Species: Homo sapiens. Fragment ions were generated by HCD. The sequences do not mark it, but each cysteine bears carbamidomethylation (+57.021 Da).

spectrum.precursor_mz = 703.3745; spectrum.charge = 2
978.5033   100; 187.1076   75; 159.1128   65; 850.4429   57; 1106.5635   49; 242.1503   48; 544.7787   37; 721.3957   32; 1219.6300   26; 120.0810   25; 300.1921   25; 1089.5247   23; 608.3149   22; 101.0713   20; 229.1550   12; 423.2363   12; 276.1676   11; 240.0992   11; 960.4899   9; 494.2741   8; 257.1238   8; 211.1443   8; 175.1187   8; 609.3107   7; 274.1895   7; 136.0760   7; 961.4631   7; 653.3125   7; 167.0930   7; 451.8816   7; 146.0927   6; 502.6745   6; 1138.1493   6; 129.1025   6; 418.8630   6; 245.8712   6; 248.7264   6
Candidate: SVLQQELNAFTR
Confidence in the match: very high, 99%
Modifications: none | Intensity explained: 85% | Protein: Microtubule cross-linking factor 2 (MTCL2, O94964) | Species: Homo sapiens | Neutral mass: 1404.734 Da
Assignments: 175.1187 [y1]; 276.1676 [y2]; 423.2363 [y3]; 494.2741 [y4]; 608.3149 [y5]; 721.3957 [y6]; 850.4429 [y7]; 978.5033 [y8]; 1106.5635 [y9]; 1219.6300 [y10]; 187.1076 [b2]; 300.1921 [b3]; 960.4899 [y8-H2O]; 961.4631 [y8-NH3]; 1089.5247 [y9-NH3]; 544.7787 [y9-H2O^2]; 159.1128 [a2]; 242.1503 [int LQ]; 257.1238 [int QQ]; 101.0713 [imm(Q)]; 120.0810 [imm(F)]